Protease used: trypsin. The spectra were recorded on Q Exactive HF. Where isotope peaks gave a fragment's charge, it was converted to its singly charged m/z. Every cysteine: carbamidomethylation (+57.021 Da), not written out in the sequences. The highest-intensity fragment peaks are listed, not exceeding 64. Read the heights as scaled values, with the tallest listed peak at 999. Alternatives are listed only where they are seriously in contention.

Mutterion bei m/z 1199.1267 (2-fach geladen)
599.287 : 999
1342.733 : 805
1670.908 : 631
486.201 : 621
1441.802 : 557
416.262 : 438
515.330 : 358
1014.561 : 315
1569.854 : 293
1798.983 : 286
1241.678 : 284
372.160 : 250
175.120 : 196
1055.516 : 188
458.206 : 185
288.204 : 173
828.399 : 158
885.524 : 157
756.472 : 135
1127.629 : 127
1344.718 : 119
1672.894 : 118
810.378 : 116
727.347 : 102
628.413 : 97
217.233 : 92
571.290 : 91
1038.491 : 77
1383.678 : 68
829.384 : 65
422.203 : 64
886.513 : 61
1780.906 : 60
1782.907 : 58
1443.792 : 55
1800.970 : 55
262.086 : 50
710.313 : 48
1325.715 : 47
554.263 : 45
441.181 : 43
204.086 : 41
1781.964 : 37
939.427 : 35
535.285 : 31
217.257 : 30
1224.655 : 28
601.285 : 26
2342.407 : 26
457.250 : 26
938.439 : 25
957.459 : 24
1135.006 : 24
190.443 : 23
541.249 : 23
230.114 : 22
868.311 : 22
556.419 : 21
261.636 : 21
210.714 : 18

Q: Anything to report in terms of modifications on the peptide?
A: Yes. Reportable: cyclisation to pyroglutamate on the N-terminus and oxidation on M3.

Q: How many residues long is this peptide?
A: 20 residues in total.

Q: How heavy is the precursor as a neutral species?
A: 2396.239 Da, which is the difference m/z − 1.00728 multiplied by 2.

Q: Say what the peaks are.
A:
- y1, 175.12
- y2, 288.20
- y3, 416.26
- y4, 515.33
- y5, 628.41
- y6, 756.47
- y7, 885.52
- y8, 1014.56
- y9, 1127.63
- y10, 1241.68
- y11, 1342.73
- y12, 1441.80
- y13, 1569.85
- y14, 1670.91
- y15, 1798.98
- b3, 372.16
- b4, 486.20
- b5, 599.29
- b6, 727.35
- b7, 828.40
- b9, 1055.52
- b12, 1383.68
- y10-NH3, 1224.66
- y11-NH3, 1325.72
- y15-NH3, 1781.96
- b4-CH4SO, 422.20
- b5-CH4SO, 535.29
- b6-NH3, 710.31
- b7-H2O, 810.38
- b8-H2O, 938.44
- b8-NH3, 939.43
- b9-NH3, 1038.49
- a4, 458.21
- a5, 571.29
- QT internal, 230.11
- M(ox)N internal, 262.09

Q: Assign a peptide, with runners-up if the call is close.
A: (pyro)-QLM(ox)NLQTQVTNLEEQIVQLR
Confidence: 0.99

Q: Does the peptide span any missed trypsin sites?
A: None present.

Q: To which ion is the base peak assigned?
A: At m/z 599.287 the ion is b5, which denotes the first 5 residues (QLMNL), charge 1+.

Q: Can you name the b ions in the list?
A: b3, b4, b5, b6, b7, b9 and b12.

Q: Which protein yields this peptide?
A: Keratin 15 (krt15, B0UYS0), residues 361 to 380.